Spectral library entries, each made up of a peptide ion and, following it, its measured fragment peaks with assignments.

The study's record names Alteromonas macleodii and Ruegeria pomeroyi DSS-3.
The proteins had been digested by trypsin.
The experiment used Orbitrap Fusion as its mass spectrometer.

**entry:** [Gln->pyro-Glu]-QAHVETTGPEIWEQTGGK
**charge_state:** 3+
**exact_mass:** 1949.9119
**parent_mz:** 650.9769
# mz;RA %;assignment
159.076;15.1;
159.091;100.0;immonium W
170.060;22.4;
171.112;10.2;
173.128;10.6;
175.119;36.8;
187.144;14.9;
199.107;17.7;
201.123;34.7;
227.102;40.2;
229.118;28.0;
244.092;10.7;
257.124;12.3;
261.155;20.7;y3
284.125;11.2;internal GPE
286.139;41.9;
320.135;32.8;b3
329.183;11.2;
337.158;12.5;
362.203;27.6;y4
373.220;15.3;
391.209;16.2;a4
394.682;13.2;y7-17^2
419.203;28.0;b4
450.246;11.5;
454.229;18.9;
473.236;15.9;y5-17
474.249;20.1;
490.262;19.6;y5
504.260;26.6;
525.266;14.6;
548.245;33.5;b5
593.282;14.2;
601.294;12.5;y11^2
619.303;42.7;y6
628.309;11.1;
631.284;13.8;b6-18
633.333;20.9;
633.845;11.3;
636.311;11.8;
649.294;13.7;b6
680.301;35.2;
690.339;53.4;
714.318;12.3;
747.383;12.7;
749.393;12.5;
779.368;17.9;a8
789.350;29.3;b8-18
804.899;22.7;
805.386;82.9;y7
807.363;31.9;b8
846.425;10.3;
848.453;10.3;
850.417;19.4;
897.943;12.3;
918.468;19.0;y8
947.492;82.7;
959.499;13.0;
982.373;12.5;
1033.457;34.8;b10
1047.517;10.9;y9
1048.494;16.2;
1065.536;14.3;
1075.555;35.7;
Estimated confidence: 99%

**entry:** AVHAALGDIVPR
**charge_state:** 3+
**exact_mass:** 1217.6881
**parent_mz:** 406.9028
# mz;RA %;assignment
155.081;9.0;
157.133;6.0;
158.093;14.5;y1-17
159.091;6.9;
167.081;6.8;
169.097;6.2;
173.055;7.1;
175.119;87.9;y1
185.164;12.1;
187.107;20.7;
201.123;18.4;
207.112;29.7;
209.103;14.6;
212.102;20.2;
215.102;11.7;
228.170;10.2;
235.108;10.1;
246.181;89.1;
255.145;23.9;y2-17
268.169;7.3;
272.171;100.0;y2
280.138;9.7;internal HAA
285.087;7.2;
288.202;6.1;
290.159;9.6;b3-18
293.600;9.0;
294.599;8.7;
308.168;47.9;b3
314.170;9.1;
316.679;40.1;
322.186;37.5;
327.095;53.7;
329.091;28.7;
330.592;8.1;
355.090;100.0;
357.086;64.1;
359.082;8.0;
361.208;36.0;
371.239;66.9;y3
379.207;35.3;b4
393.222;10.4;internal HAAL
421.255;21.7;
422.249;7.3;a5
450.245;41.9;b5
460.275;26.8;
464.261;20.0;
484.325;31.1;y4
486.131;9.6;
488.127;7.7;
507.265;6.4;
518.269;14.0;
535.297;41.6;
546.267;6.9;
559.344;7.9;
563.335;12.0;b6
565.269;11.4;
577.345;31.0;
599.354;10.5;y5
620.349;6.4;b7
632.354;12.6;
656.372;8.2;y6
735.375;33.6;b8
757.244;9.7;
759.237;5.9;
Estimated confidence: 99%

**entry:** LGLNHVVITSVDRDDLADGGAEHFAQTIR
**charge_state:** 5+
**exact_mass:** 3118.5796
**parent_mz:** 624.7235
# mz;RA %;assignment
159.076;67.4;
169.133;20.7;
171.113;23.9;b2
173.092;21.6;
175.119;36.0;y1
185.165;19.0;
187.071;59.8;
197.128;19.7;
229.118;22.3;
230.077;81.3;internal DGG
232.111;20.5;
303.689;22.3;
316.692;24.9;
328.188;18.0;
353.223;20.0;
377.200;21.0;y10^3
436.740;46.4;y7^2
438.271;26.9;
517.309;18.6;y4
521.284;26.4;
524.272;25.3;
535.307;38.4;
573.324;59.8;
576.277;22.2;
588.346;78.8;y5
593.801;65.5;y11^2
597.286;19.8;
620.352;22.3;
632.377;40.7;
634.367;38.9;b6
642.393;86.2;
651.316;30.3;y12^2
663.305;18.0;
698.373;18.8;
725.013;34.7;y20^3
733.438;63.2;b7
735.414;100.0;y6
737.400;20.9;
752.383;25.6;
752.625;48.3;
752.882;50.9;
753.368;18.8;
758.696;62.0;y21^3
769.445;25.7;
796.388;26.7;y22^3
809.403;44.3;
812.507;31.3;
817.928;21.9;b15^2
826.470;26.3;
829.410;39.4;y23^3
829.756;41.2;
829.922;20.7;
830.062;27.3;
830.423;66.3;
851.450;20.7;
872.475;46.0;y7
879.967;23.0;
908.469;78.7;
922.489;20.9;
943.543;18.9;
945.482;18.3;
990.511;23.3;
1001.505;22.7;
1021.552;27.9;
Estimated confidence: 99%

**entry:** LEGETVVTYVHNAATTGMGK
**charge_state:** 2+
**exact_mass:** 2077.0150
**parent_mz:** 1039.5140
# mz;RA %;assignment
175.119;22.0;
185.091;4.9;
186.123;5.1;y2-18
187.071;4.7;internal EG
201.123;9.4;internal TV
204.134;33.2;y2
213.086;9.4;
213.160;5.9;
215.139;37.8;a2
243.134;32.2;b2
270.108;13.0;internal GET-18
288.118;13.5;internal GET
300.154;20.3;b3
316.114;10.8;internal EGE
369.177;6.7;
381.138;8.4;
392.195;22.5;y4
399.151;24.5;
401.200;6.6;a4
429.198;9.3;b4
480.212;6.9;
493.246;26.6;y5
498.220;22.3;
512.232;11.2;b5-18
594.284;38.2;y6
611.298;21.9;b6-18
615.294;8.8;
629.312;22.8;b6
665.326;11.7;y7
736.360;12.3;y8
850.412;40.3;y9
858.417;8.2;
987.462;67.0;y10
1031.006;11.4;parent-17^2
1086.535;41.1;y11
1249.612;50.1;y12
1350.642;100.0;y13
1449.717;97.0;y14
1548.782;25.9;y15
1649.837;13.1;y16
Estimated confidence: 99%

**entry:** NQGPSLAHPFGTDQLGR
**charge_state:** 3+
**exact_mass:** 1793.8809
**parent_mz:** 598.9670
# mz;RA %;assignment
175.119;5.9;y1
181.060;3.8;
181.109;3.3;internal AH-28
183.149;3.6;
184.071;5.3;
187.071;4.2;
192.076;3.5;
198.087;3.2;
209.055;14.1;
209.103;12.5;internal AH
215.113;3.8;a2
217.133;9.4;internal PF-28
224.066;6.2;
224.101;3.0;internal GPS-18
226.082;30.6;b2-17
232.140;3.7;y2
235.119;6.5;internal HP
242.113;5.4;internal GPS
243.109;24.0;b2
245.128;4.2;internal PF
266.076;7.6;
283.103;5.5;b3-17
283.143;3.8;
298.175;4.2;internal PSL
300.129;5.2;b3
322.187;4.1;internal LAH
345.224;3.4;y3
369.213;5.2;internal PSLA
385.255;3.9;
408.223;3.4;
409.219;3.4;internal SLAH
455.753;8.3;
473.283;19.0;y4
478.278;5.9;
495.753;20.5;y9^2
506.272;9.2;internal PSLAH
535.302;10.2;
545.289;5.5;
554.949;3.2;
555.278;11.0;y10-18^2
563.295;16.8;
564.286;14.2;y10^2
571.320;4.1;
587.620;4.4;
588.310;4.0;y5
656.342;4.4;y12^2
687.377;3.0;
689.356;3.4;y6
699.860;4.8;y13^2
700.360;10.9;
746.377;23.6;y7
748.384;15.8;y14^2
776.896;25.4;y15^2
813.444;4.5;
832.415;3.2;y16-17^2
845.919;4.2;
885.478;3.9;
893.446;17.6;y8
910.497;11.1;
972.484;3.4;y9-18
973.481;3.5;y9-17
990.498;100.0;y9
1127.557;13.0;y10
1198.594;6.6;y11
Estimated confidence: 99%

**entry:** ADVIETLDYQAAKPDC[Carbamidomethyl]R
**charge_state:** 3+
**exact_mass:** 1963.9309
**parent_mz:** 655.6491
# mz;RA %;assignment
159.076;9.4;a2
169.097;27.4;
175.119;18.9;y1
185.164;20.6;
187.071;21.0;b2
187.144;10.9;internal TL-28
214.118;65.2;
215.139;15.4;internal TL
228.134;9.2;
233.164;11.5;
240.134;12.6;
243.132;14.3;internal IE
246.181;10.7;
256.165;9.3;
257.161;14.3;
258.143;14.9;a3
272.106;14.2;
282.180;9.7;
285.156;39.2;
286.138;57.4;b3
290.117;9.1;
325.187;26.1;
330.165;15.2;internal TLD
335.149;100.0;y2
343.160;14.9;
353.216;12.9;
356.229;10.1;
357.213;10.6;
374.241;11.3;
424.256;9.5;
441.196;11.1;
547.228;59.3;y4
554.764;16.7;y9^2
555.259;10.8;
570.360;45.3;
612.274;10.4;y10^2
621.383;9.1;
668.817;11.3;y11^2
671.409;26.7;
675.320;18.6;y5
719.342;24.0;y12^2
746.359;28.1;y6
774.381;9.8;
774.856;13.5;y13-18^2
783.862;26.6;y13^2
784.905;13.1;
817.396;39.1;y7
819.414;18.8;
820.421;22.6;
840.405;11.9;y14^2
840.927;11.2;
841.449;9.6;
897.416;10.8;
918.488;19.9;
919.488;27.2;
922.463;12.6;
945.458;18.5;y8
1028.574;14.1;
1050.529;11.1;
1084.594;10.1;
1108.525;15.8;y9
1223.550;16.0;y10
1231.672;12.2;
1232.651;9.7;
Estimated confidence: 99%